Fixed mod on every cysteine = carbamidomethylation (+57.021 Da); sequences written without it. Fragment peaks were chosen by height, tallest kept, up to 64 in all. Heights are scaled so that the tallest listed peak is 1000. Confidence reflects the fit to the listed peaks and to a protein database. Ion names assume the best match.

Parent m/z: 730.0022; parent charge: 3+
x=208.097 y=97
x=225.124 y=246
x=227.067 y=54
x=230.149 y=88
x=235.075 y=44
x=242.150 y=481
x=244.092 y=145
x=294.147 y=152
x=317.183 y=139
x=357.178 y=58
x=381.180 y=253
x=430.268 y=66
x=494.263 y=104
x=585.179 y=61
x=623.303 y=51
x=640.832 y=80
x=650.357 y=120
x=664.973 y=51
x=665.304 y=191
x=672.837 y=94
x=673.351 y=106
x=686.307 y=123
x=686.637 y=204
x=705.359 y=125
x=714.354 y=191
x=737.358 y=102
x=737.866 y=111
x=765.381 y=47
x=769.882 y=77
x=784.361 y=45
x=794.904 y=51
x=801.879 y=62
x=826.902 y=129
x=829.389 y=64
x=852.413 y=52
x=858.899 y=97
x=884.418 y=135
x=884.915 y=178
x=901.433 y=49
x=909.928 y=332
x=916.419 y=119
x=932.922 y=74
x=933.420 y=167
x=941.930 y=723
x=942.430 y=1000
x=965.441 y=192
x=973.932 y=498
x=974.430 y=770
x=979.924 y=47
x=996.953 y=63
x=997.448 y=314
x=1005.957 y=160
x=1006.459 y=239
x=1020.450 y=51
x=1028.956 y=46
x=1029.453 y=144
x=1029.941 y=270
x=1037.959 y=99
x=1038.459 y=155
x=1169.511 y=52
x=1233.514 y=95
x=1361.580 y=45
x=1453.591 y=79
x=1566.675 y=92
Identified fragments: 294.147 = y2 +M[+15.9949]K; 381.180 = y3 +S; 494.263 = y4 +L; 714.354 = y6 +GY; 623.303 = y10 2+; 672.837 = y11 2+ +V; 737.358 = y12 2+ +E; 801.879 = y13 2+ +E; 858.899 = y14 2+ +N; 916.419 = y15 2+ +D; 973.932 = y16 2+ +D; 1037.959 = y17 2+ +Q; 242.150 = b2 +IQ; 357.178 = b3 +D; 230.149 = y2-CH4SO; 317.183 = y3-CH4SO; 430.268 = y4-CH4SO; 765.381 = y7-CH4SO; 705.359 = y12-CH4SO 2+; 769.882 = y13-CH4SO 2+; 826.902 = y14-CH4SO 2+; 884.418 = y15-CH4SO 2+; 941.930 = y16-CH4SO 2+; 1005.957 = y17-CH4SO 2+; 1028.956 = y17-H2O 2+; 1029.453 = y17-NH3 2+; 225.124 = b2-NH3; 737.866 = y12 2+ isotope; 884.915 = y15-CH4SO 2+ isotope; 942.430 = y16-CH4SO 2+ isotope; 974.430 = y16 2+ isotope; 1006.459 = y17-CH4SO 2+ isotope; 1038.459 = y17 2+ isotope
Ranked matches:
* IQDDNEEVM[+15.9949]RLDGYLSM[+15.9949]K (99%)
Modified residues: oxidation on M9 and oxidation on M17 | Monoisotopic mass: 2186.9824 Da | Mass error: +1.1 ppm | Explained intensity: 67% | Backbone bonds with an ion: 12 of 17 | Protein match: Neurotransmitter-gated ion-channel ligand-binding domain-containing protein (RvY_06743-1, A0A1D1V301) | Species: Ramazzottius varieornatus | Neutral mass: 2186.985 Da

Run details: Species in the dataset: Ramazzottius varieornatus and Hypsibius exemplaris. Sample details: material: storage cells; treatment: starved 48 h. Peptides were produced with trypsin as the protease. Measured on Orbitrap Exploris 480 (HCD).